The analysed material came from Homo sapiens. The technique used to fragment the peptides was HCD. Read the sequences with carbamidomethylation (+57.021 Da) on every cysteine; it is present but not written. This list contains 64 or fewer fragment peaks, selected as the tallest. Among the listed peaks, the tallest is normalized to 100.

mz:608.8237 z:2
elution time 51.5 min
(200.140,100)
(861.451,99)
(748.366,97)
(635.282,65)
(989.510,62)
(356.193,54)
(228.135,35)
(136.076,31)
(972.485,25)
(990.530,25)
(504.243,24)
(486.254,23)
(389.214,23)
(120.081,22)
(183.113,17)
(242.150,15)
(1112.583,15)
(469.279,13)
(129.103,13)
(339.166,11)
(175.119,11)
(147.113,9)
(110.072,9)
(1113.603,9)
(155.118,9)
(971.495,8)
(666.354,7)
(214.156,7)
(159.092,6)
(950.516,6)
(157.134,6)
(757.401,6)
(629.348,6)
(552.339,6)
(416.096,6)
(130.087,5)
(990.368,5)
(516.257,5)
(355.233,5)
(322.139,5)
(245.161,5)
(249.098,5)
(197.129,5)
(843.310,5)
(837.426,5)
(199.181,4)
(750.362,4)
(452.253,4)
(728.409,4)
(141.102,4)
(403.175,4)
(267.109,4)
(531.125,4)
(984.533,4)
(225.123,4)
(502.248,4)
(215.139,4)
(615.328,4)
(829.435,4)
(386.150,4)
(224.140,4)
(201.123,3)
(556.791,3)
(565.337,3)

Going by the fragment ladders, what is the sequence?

A precursor at m/z 608.8237 with charge 2+ means a neutral mass of 1215.633 Da.

Series: y; read from: C-terminus; start: water plus a proton (19.018):
y? 389.214: +370.196 = an unassigned stretch
y? 504.243: +115.029 = D
y? 635.282: +131.039 = M
y? 748.366: +113.084 = L/I
y? 861.451: +113.085 = L/I
y? 989.510: +128.059 = Q
Subtract the last y ion from the whole peptide (MH+): 227.13 = possibly A + R, or L/I + N, or Q + V

b series, N-terminal end first, starting from the mass of a proton (1.007):
b2 228.135: +227.128 = possibly A + R, or L/I + N, or Q + V
b3 356.193: +128.058 = Q
b4 469.279: +113.086 = L/I
b? 984.533: +515.254 = an unassigned stretch
Final b -> MH+ less water: 214.10 = possibly D + V

b 984.533 plus y 389.214 differs from the neutral mass plus two protons by 156.10 = R

These steps get as far as [227.128 Da]QLLMDR[214.10 Da], leaving the gaps open. Leu and Ile weigh the same, so both are written L.

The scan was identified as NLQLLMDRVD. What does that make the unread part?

227.128 = NL (calculated 227.127)
214.10 = VD (calculated 214.095)
Peptide mass: 1215.628 Da (calculated).

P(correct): 0.99
What each peak is:
  200.140 a2
  214.156 internal LQ-CO
  228.135 b2
  242.150 internal LQ
  339.166 b3-NH3
  355.233 internal LQL
  356.193 b3
  389.214 y3
  403.175 internal MDR
  452.253 b4-NH3
  469.279 b4
  486.254 y8-H2O++
  502.248 internal MDRV
  504.243 y4
  516.257 internal LMDR
  565.337 b5-NH3
  635.282 y5
  748.366 y6
  861.451 y7
  971.495 y8-H2O
  972.485 y8-NH3
  984.533 b8
  989.510 y8